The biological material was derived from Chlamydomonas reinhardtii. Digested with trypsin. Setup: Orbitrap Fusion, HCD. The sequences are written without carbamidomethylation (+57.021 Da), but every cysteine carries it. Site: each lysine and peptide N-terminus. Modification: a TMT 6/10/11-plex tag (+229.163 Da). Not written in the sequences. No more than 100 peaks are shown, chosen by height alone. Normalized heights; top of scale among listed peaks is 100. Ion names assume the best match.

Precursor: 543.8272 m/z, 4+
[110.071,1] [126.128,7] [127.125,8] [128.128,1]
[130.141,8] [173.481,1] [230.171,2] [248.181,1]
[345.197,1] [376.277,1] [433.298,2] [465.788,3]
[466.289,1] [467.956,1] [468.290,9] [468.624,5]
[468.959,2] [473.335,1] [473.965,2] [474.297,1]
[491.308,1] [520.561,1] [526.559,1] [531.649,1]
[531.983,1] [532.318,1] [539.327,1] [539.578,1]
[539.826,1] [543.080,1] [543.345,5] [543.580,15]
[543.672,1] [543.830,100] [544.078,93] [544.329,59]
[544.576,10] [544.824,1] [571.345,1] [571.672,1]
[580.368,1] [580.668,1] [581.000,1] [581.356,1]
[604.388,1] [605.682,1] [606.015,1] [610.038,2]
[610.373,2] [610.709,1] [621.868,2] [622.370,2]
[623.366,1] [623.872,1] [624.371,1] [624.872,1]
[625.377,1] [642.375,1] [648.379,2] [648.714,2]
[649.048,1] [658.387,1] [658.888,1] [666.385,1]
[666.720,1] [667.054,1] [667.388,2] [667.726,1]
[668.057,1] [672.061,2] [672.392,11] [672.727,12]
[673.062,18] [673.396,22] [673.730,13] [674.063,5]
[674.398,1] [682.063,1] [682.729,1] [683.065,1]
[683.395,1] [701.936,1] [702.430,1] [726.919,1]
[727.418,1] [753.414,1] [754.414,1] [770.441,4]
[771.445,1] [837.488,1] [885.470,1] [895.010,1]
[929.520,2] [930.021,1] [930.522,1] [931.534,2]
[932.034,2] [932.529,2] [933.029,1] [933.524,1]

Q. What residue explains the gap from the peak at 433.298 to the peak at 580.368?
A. Taking the difference yields 147.070, in agreement with phenylalanine (F), residue mass 147.068.

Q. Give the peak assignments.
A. reporter ion (126.128), reporter ion (127.125), reporter ion (128.128), reporter ion (130.141), cleaved tag (230.171), b1 (345.197), y1 (376.277), y2 (433.298), b4++ (465.788), b4++ 13C (466.289), b6+++ (468.290), b6+++ 13C (468.624), b6+++ 13C2 (468.959), b7+++ (531.649), b7+++ 13C (531.983), b7+++ 13C2 (532.318), prec-H2O++++ (539.327), prec-H2O++++ 13C (539.578), prec-H2O++++ 13C2 (539.826), prec++++ (543.830), prec++++ 13C (544.078), prec++++ 13C2 (544.329), prec++++ 13C3 (544.576), y3 (580.368), b8+++ (580.668), b8+++ 13C (581.000), y9+++ (610.038), y9+++ 13C (610.373), y9+++ 13C2 (610.709), y6++ (621.868), y6++ 13C (622.370), b6++ (701.936), y4-NH3 (753.414), y4-NH3 13C (754.414), y4 (770.441), y4 13C (771.445), y5 (885.470)

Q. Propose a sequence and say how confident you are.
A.
1) DLKDKDW(+3.99)FGK (good, 90%)

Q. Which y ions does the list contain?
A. y1, y2, y3, y4, y5, y6 and y9.

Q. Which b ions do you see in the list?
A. b1, b4, b6, b7 and b8.

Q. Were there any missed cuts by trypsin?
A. Yes: after K3 and K5 (2 in all).